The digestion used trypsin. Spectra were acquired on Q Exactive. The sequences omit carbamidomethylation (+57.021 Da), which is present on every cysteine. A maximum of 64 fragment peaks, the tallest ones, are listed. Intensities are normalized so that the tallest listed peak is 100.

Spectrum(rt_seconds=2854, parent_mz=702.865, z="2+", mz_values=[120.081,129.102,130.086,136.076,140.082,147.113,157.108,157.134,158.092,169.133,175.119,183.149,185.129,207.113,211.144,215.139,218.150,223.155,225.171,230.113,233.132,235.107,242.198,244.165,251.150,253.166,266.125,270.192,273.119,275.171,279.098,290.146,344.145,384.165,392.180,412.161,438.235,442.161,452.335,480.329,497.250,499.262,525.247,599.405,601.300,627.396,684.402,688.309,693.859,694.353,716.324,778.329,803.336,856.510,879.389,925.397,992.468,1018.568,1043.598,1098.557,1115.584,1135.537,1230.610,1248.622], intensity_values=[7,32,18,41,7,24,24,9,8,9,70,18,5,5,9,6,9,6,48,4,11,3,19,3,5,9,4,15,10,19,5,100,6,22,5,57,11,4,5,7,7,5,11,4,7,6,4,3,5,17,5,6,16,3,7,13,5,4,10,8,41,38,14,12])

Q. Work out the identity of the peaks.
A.
y1: 175.12
y2: 290.15
y7: 778.33
y8: 925.40
y10: 1135.54
y11: 1248.62
b2: 270.19
b4: 480.33
b5: 627.40
b7: 856.51
b10: 1115.58
b11: 1230.61
y1-H2O: 157.11
y1-NH3: 158.09
y2-NH3: 273.12
b2-NH3: 253.17
b10-NH3: 1098.56
a2: 242.20
a4: 452.34
a5: 599.41
precursor-H2O²⁺: 693.86
precursor-NH3²⁺: 694.35
internal-IP-CO: 183.15
internal-IP: 211.14
internal-TQ: 230.11
imm. F: 120.08

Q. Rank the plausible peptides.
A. RIPIFTQSGDDR [0.99]

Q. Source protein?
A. methylaspartate ammonia-lyase (TDE_2235, Q73KI3), residues 166 to 177.

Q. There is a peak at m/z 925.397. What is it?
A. The signal at m/z 925.397 is annotated y8: the last 8 residues (FTQSGDDR), charge 1+.

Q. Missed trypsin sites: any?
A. 1 altogether: after R1.

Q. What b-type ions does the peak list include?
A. b2, b4, b5, b7, b10 and b11.